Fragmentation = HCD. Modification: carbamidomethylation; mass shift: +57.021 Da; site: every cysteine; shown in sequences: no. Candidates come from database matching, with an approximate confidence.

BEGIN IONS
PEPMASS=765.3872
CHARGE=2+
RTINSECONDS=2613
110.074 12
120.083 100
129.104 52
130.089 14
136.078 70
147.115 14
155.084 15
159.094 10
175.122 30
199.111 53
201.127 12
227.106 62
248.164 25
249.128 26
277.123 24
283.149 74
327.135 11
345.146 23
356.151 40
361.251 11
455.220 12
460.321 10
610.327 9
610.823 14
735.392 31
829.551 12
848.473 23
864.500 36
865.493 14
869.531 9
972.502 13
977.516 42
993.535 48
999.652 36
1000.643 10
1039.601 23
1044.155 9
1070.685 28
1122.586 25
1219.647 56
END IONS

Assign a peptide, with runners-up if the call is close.
FYPEEVSSMVLTK
Conf.: 99%
Other candidates: none in contention

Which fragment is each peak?
ion	m/z
y1	147.12
y2	248.16
y3	361.25
y4	460.32
y8	864.50
y10	1122.59
y11	1219.65
y11^2	610.33
y1-H2O	129.10
y1-NH3	130.09
a2	283.15
int PE-CO	199.11
int PE	227.11
int PEE	356.15
int PEEV	455.22
immonium F	120.08
immonium Y	136.08

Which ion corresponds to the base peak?
m/z 120.083, ion immonium F, the immonium ion of phenylalanine.

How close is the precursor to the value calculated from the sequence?
Theoretical m/z = 765.3814, thus error = +7.5 ppm.